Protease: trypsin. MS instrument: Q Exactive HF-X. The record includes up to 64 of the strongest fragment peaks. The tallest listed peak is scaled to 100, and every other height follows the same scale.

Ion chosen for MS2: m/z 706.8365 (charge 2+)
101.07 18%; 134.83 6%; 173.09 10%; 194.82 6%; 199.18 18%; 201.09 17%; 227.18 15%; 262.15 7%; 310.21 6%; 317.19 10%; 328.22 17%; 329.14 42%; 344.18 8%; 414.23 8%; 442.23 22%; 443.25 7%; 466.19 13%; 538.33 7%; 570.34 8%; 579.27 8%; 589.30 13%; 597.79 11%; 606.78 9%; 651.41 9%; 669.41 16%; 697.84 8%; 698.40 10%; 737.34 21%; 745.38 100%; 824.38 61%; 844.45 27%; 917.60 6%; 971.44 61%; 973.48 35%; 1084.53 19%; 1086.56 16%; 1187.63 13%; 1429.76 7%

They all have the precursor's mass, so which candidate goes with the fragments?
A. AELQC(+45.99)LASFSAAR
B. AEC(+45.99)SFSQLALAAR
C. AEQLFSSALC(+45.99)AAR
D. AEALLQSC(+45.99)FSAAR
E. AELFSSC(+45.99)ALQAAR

The answer is C, AEQLFSSALC(+45.99)AAR. How many b and y ions match? 5 for A, 3 for B, 11 for C, 3 for D and 3 for E.

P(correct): 99%
Fragment assignments: {"101.07": "imm(Q)", "173.09": "a2", "201.09": "b2", "317.19": "y3", "329.14": "b3", "414.23": "a4", "442.23": "b4", "466.19": "y4", "579.27": "y5", "589.30": "b5", "597.79": "y11-H2O++", "737.34": "y7", "824.38": "y8", "971.44": "y9", "1084.53": "y10"}